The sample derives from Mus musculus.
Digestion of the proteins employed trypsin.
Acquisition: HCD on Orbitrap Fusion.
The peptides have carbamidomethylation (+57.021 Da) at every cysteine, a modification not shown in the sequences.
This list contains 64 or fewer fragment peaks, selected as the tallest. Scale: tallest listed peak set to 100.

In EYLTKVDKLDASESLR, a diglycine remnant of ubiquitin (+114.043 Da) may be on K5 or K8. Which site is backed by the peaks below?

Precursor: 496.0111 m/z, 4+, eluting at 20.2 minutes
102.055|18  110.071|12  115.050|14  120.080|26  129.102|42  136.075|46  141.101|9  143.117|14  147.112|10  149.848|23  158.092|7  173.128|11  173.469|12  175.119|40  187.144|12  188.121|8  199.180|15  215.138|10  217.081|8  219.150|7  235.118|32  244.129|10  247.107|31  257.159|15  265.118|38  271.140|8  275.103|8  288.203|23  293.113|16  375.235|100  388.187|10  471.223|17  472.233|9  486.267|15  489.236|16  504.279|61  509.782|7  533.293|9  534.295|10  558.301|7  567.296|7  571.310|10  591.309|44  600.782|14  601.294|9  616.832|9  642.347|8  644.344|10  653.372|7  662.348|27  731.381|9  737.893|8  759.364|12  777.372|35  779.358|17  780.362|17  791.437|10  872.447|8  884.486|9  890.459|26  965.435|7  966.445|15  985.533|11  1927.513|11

The signal assigned to y(9)++ at 509.782, y(10)++ at 567.296 and y(11)++ at 616.832 is compatible with K5 and not with K8. The position is K5, as in EYLTK[GG]VDKLDASESLR.

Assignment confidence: confident, 99%
Annotation:
375.235  y(3)
504.279  y(4)
136.075  immonium Y
591.309  y(5)
175.119  y(1)
265.118  a(2)
777.372  y(7)
662.348  y(6)
890.459  y(8)
288.203  y(2)
102.055  a(1)
489.236  b(4)-H2O
293.113  b(2)
486.267  y(4)-H2O
759.364  y(7)-H2O
187.144  int. LT-CO
215.138  int. LT
644.344  y(6)-H2O
388.187  b(3)-H2O
244.129  y(4)-NH3++
616.832  y(11)++
731.381  b(5)-H2O
737.893  y(12)++
872.447  y(8)-H2O
188.121  y(3)++
275.103  b(2)-H2O
217.081  int. SE
567.296  y(10)++
158.092  y(1)-NH3
509.782  y(9)++